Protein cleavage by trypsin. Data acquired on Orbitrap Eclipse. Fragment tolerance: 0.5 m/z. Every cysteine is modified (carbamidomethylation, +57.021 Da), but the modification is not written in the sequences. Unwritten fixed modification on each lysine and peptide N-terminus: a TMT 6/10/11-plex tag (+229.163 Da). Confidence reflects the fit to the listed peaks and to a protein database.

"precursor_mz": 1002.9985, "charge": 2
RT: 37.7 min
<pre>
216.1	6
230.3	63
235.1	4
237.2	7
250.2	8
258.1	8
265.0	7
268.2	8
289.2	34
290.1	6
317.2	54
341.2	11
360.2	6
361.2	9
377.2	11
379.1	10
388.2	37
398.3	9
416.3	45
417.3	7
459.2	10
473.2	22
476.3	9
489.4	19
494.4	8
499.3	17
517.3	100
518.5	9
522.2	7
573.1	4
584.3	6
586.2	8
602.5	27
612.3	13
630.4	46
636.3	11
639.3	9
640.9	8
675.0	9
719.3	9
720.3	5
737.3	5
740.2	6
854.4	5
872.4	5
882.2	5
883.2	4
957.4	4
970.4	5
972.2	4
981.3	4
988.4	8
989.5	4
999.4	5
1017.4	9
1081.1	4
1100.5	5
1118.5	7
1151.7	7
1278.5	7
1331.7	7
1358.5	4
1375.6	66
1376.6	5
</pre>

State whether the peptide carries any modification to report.
Nope.

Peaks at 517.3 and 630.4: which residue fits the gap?
The peaks are 113.1 apart, matching leucine or isoleucine (L/I) with residue mass 113.1.

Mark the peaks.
{"289.2": "a1", "290.1": "y2", "317.2": "b1", "360.2": "y3-17", "377.2": "y3", "388.2": "a2", "398.3": "b2-18", "416.3": "b2", "417.3": "b2 isotope", "459.2": "y4-17", "476.3": "y4", "489.4": "a3", "499.3": "b3-18", "517.3": "b3", "518.5": "b3 isotope", "602.5": "a4", "612.3": "b4-18", "630.4": "b4", "639.3": "y5", "740.2": "y6", "854.4": "y7", "988.4": "b7", "989.5": "b7 isotope", "1017.4": "y8", "1100.5": "y9-18", "1118.5": "y9", "1151.7": "b8", "1278.5": "y10", "1358.5": "y11-17", "1375.6": "y11", "1376.6": "y11 isotope"}

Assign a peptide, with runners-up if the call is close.
SVTLPCTYNTYVSDR
Posterior probability: 0.99
Also possible: none

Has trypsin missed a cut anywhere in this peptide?
No site was missed.

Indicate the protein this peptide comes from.
Cell surface A33 antigen (Gpa33, Q9JKA5), residues 38 to 52.